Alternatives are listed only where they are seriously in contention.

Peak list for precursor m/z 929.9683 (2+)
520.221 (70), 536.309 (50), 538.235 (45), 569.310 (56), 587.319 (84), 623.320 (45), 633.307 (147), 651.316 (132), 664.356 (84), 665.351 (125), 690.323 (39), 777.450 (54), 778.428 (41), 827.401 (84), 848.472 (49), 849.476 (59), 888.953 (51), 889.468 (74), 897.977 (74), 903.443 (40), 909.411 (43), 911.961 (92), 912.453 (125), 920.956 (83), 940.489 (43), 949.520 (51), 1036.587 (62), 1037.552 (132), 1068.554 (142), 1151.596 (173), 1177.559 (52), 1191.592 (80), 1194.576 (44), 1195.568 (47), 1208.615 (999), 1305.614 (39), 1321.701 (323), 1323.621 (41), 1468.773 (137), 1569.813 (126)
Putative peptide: MSATFIGNSTAIQ(deam)ELFK
Confidence in the match: strong
Modified residues: deamidation on Q13
Formula: C83H131N19O27S
Calculated mass: 1857.9183 Da
Precursor mass error: +2.0 ppm
Intensity explained: 71%
Measured neutral mass: 1857.922 Da
Fragment matches: b5-H2O+ at 520.221 | y4+ at 536.309 | b5+ at 538.235 | a6+ at 623.320 | b6-H2O+ at 633.307 | b6+ at 651.316 | y5+ at 665.351 | b7-H2O+ at 690.323 | y6+ at 778.428 | y7+ at 849.476 | b9+ at 909.411 | prec-H2O++ at 920.956 | y9+ at 1037.552 | y10+ at 1151.596 | b12-NH3+ at 1177.559 | y11-NH3+ at 1191.592 | b12+ at 1194.576 | y11+ at 1208.615 | b13-H2O+ at 1305.614 | y12+ at 1321.701 | b13+ at 1323.621 | y13+ at 1468.773 | y14+ at 1569.813

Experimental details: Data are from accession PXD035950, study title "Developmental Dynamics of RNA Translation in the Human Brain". Source species: Homo sapiens. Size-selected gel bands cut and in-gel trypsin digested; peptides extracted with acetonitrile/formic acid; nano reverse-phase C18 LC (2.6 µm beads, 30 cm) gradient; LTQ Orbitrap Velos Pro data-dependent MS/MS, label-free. Sample conditions: material: cerebral cortex; time: adult. Cleavage enzyme: trypsin. Peptides were fragmented with CID and the spectra were recorded on LTQ Orbitrap Velos.